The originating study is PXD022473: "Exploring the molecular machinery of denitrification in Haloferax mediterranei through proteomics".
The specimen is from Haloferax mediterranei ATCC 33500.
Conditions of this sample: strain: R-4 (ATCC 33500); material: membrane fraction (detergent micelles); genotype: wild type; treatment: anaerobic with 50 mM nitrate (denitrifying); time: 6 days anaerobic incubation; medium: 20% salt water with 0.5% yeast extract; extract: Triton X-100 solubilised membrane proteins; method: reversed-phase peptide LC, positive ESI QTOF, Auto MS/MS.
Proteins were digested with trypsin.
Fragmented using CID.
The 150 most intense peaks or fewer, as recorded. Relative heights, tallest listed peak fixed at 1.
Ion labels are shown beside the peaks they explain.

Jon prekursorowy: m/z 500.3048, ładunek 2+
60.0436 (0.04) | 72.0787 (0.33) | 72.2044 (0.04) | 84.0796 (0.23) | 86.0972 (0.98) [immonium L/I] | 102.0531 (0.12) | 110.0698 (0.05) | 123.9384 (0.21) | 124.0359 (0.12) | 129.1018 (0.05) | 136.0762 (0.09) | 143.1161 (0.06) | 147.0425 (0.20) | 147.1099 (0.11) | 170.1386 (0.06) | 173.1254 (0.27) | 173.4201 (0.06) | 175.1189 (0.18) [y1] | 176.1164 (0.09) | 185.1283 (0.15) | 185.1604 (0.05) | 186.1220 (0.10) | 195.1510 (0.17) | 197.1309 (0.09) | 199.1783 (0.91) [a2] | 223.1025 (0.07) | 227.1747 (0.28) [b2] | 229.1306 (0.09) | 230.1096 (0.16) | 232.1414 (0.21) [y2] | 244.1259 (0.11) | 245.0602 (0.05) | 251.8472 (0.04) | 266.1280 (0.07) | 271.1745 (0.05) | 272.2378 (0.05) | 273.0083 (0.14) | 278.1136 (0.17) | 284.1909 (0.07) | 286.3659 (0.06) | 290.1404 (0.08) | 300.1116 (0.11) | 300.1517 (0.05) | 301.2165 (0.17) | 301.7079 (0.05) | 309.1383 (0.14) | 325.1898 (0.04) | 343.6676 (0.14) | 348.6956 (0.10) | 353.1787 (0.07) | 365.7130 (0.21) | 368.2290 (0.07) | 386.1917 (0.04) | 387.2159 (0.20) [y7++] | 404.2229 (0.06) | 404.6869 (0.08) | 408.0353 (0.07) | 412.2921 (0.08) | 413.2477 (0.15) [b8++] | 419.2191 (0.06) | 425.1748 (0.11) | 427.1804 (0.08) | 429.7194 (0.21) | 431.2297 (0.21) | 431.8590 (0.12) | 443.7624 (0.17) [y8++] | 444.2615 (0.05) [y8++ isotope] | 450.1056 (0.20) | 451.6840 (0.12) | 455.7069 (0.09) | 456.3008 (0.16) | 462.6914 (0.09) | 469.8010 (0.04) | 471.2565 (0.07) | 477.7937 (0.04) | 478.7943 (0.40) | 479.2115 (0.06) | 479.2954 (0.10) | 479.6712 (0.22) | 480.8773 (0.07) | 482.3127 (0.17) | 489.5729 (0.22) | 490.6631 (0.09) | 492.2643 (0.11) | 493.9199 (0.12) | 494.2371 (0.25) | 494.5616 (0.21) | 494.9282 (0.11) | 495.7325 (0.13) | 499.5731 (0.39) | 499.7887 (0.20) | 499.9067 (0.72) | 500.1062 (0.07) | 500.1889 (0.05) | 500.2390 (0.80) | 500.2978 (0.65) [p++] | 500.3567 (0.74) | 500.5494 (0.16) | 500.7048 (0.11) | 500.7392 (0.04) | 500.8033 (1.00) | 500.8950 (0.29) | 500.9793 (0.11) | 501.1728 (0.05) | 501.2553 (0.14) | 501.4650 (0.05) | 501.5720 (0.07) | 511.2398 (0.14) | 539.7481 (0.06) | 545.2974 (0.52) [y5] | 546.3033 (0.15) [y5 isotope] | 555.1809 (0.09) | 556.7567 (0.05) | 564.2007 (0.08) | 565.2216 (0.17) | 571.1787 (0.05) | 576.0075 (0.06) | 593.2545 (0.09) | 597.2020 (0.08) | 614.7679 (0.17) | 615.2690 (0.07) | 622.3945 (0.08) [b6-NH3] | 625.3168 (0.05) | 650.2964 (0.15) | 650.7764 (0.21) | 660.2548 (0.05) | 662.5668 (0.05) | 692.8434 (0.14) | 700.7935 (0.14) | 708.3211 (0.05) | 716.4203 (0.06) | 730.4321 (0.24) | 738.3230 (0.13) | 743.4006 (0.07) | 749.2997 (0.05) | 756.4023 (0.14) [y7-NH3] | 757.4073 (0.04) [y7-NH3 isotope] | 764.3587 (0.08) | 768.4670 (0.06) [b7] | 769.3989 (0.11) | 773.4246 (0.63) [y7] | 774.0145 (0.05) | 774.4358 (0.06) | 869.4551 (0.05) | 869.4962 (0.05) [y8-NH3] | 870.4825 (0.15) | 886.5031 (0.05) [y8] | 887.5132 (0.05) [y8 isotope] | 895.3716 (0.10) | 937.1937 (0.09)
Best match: ILGK(+43.01)ALEGR
Est. probability: 70%
Not ruled out: none found
Measured neutral mass: 998.595 Da